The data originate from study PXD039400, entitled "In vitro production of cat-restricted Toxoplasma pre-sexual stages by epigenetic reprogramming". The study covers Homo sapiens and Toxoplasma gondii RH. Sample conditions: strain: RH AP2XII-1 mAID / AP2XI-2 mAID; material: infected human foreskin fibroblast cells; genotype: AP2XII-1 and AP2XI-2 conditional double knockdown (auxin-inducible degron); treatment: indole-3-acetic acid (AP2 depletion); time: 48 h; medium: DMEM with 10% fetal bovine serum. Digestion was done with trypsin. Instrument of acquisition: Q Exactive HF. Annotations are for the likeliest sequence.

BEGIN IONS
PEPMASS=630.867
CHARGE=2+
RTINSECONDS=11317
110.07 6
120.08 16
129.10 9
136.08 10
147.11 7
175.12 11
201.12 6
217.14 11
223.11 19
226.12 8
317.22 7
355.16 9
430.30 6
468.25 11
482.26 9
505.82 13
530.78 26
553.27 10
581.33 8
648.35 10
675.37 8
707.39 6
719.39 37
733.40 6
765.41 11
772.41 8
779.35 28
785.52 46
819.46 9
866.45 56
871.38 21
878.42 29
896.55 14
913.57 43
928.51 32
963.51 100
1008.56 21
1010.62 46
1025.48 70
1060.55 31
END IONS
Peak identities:
147.11	y1 +K
317.22	y3 +GL
430.30	y4 +L
785.52	y7 +ELL
913.57	y8 +Q
1010.62	y9 +P
505.82	y9^2
129.10	y1-H2O
896.55	y8-NH3
223.11	a2
355.16	PQE internal
468.25	PQEL internal
581.33	PQELL internal
136.08	Y immonium
Suggested sequence: SYPQELLLGLK (confident, 99%)
PTMs: none; Theoretical neutral mass: 1259.7125 Da; Intensity explained: 30%; Neutral mass: 1259.719 Da; Order not shown by the fragments: S1-Y2, E5-L7, G9-L10